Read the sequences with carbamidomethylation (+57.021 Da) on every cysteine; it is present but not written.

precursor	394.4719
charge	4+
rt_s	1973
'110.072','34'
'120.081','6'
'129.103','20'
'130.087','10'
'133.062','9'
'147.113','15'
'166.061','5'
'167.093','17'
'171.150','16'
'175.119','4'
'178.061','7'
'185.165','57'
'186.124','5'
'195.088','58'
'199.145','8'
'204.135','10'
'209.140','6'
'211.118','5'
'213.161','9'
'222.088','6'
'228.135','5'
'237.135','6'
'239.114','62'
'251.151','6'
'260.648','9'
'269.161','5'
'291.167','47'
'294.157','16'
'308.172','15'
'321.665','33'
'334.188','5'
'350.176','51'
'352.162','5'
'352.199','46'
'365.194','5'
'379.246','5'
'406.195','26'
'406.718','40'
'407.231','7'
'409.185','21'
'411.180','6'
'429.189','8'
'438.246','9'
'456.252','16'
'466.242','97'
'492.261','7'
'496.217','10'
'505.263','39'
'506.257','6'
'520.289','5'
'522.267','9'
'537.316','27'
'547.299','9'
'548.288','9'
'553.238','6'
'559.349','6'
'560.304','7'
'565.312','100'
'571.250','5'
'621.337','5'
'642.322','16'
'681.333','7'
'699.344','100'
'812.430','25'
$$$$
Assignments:
- y1 +K, 147.11
- y2 +G, 204.14
- y3 +S, 291.17
- y4 +D, 406.20
- y5 +V, 505.26
- y6 +H, 642.32
- y6^2+, 321.67
- y7 +G, 699.34
- y7^2+, 350.18
- y8 +I, 812.43
- y8^2+, 406.72
- y9^2+ +V, 456.25
- b2 +TH, 239.11
- b3 +L, 352.20
- b4 +N, 466.24
- b5 +V, 565.31
- y1-H2O, 129.10
- y1-NH3, 130.09
- y2-H2O, 186.12
- y4-NH3^2+, 195.09
- y7-H2O, 681.33
- b3-H2O, 334.19
- b5-H2O, 547.30
- b5-NH3, 548.29
- a2, 211.12
- a4, 438.25
- a5, 537.32
- int. VV-CO, 171.15
- int. VI-CO, 185.17
- int. VV, 199.15
- int. HV-CO, 209.14
- int. VI, 213.16
- int. LN, 228.14
- int. HV, 237.14
- int. HL, 251.15
- int. GHV, 294.16
- int. IGH, 308.17
- int. HVD, 352.16
- int. HLN, 365.19
- int. GHVD, 409.19
- H immonium, 110.07
Call: THLNVVVIGHVDSGK, 0.99
PTMs: none
Error: +0.5 ppm
Explained intensity: 87%
Cleavages seen: 13 of 14

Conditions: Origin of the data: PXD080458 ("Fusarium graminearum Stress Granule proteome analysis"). The biological source of the sample is Fusarium graminearum. Peptides were generated by digestion with trypsin. Note that the instrument was Q Exactive.